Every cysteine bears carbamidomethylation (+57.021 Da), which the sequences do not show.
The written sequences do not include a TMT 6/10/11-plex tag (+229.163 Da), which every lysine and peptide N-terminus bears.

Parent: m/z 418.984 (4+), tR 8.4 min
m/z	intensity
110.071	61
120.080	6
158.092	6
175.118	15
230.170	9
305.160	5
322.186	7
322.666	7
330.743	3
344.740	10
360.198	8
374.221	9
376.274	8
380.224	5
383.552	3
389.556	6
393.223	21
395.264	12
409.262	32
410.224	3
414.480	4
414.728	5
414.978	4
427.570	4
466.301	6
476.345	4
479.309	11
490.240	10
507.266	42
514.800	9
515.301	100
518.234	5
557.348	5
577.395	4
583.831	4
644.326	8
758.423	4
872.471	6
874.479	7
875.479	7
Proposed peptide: TKEPDHNAFR
Probability: 0.99
Not ruled out: n/a
Modifications: only the fixed ones
Chemical formula: C68[13C]8H119N19[15N]2O21
Calculated monoisotopic mass: 1671.9098 Da
Explained intensity: 75%
Cleavages seen: 7 of 9
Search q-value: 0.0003
Protein: Mtf2-like C-terminal domain-containing protein (CTHT_0049280, G0SB87)
Location: 148-157
Taxon: Chaetomium thermophilum
Precursor neutral mass: 1671.907 Da
Matched peaks:
110.071	61	immonium H
120.080	6	immonium F
158.092	6	y_1-NH3
175.118	15	y_1
230.170	9	tag ion
305.160	5	y_2-NH3
322.186	7	y_2
322.666	7	y_5 2+
330.743	3	n/a
344.740	10	b_2 2+
360.198	8	n/a
374.221	9	n/a
376.274	8	n/a
380.224	5	n/a
383.552	3	n/a
389.556	6	b_6 3+
393.223	21	y_3
395.264	12	n/a
409.262	32	b_3 2+
410.224	3	n/a
414.480	4	parent-H2O 4+
414.728	5	parent-NH3 4+
414.978	4	parent-NH3 4+ iso1
427.570	4	b_7 3+
466.301	6	n/a
476.345	4	n/a
479.309	11	n/a
490.240	10	y_4-NH3
507.266	42	y_4
514.800	9	n/a
515.301	100	b_5 2+
518.234	5	n/a
557.348	5	n/a
577.395	4	n/a
583.831	4	b_6 2+
644.326	8	y_5
758.423	4	n/a
872.471	6	n/a
874.479	7	n/a
875.479	7	n/a

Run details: The sample derives from Thermochaetoides thermophila. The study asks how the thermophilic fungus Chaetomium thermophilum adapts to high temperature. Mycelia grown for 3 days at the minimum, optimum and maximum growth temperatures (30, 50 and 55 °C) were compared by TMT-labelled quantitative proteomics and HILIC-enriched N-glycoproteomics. The digestion used trypsin. Instrument = Q Exactive Plus; fragmentation = HCD.